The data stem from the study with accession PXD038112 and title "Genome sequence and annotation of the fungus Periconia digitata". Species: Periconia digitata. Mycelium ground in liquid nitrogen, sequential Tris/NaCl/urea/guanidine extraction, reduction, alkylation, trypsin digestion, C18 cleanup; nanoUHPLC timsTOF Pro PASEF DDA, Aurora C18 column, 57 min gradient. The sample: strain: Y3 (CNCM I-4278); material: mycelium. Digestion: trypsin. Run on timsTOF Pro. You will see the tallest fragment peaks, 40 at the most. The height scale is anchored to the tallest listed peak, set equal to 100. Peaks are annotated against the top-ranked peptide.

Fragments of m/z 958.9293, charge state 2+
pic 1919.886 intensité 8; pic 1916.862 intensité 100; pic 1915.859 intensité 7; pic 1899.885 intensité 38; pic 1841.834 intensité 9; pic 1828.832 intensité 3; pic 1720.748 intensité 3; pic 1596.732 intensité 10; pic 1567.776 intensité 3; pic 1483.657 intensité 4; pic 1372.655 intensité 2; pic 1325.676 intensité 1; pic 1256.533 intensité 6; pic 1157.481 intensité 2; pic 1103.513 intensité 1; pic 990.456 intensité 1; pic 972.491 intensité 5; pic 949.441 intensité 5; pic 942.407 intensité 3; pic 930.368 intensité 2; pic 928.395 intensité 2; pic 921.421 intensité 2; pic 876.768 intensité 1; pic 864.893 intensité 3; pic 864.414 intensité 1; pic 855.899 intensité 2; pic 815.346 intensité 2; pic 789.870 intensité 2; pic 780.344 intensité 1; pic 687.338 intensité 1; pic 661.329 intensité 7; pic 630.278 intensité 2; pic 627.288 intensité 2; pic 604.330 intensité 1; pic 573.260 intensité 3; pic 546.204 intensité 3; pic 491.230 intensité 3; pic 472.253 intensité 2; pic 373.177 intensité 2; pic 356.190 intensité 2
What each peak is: 373.177 -> b3, 491.230 -> y5, 573.260 -> b5, 630.278 -> b6, 661.329 -> y7, 789.870 -> b17-H2O^2, 855.899 -> b18-NH3^2, 864.414 -> b18^2, 921.421 -> b19^2, 928.395 -> b9, 1103.513 -> y12, 1157.481 -> b12, 1256.533 -> b13, 1483.657 -> b16, 1596.732 -> b17, 1841.834 -> b19, 1916.862 -> prec
Rank 1: SREEAGPSNGDGVGLGLMNG
Confidence in the match: secure
Other candidates: none in contention
Elemental formula: C76H125N25O31S
Theoretical neutral mass: 1915.8694 Da
Mass error: -13.2 ppm
Bonds covered: 12 of 19
Taxon: Periconia digitata
Stretches of unproven order: S1-E3, E4-A5, P7-S8, G10-G12, G14-L15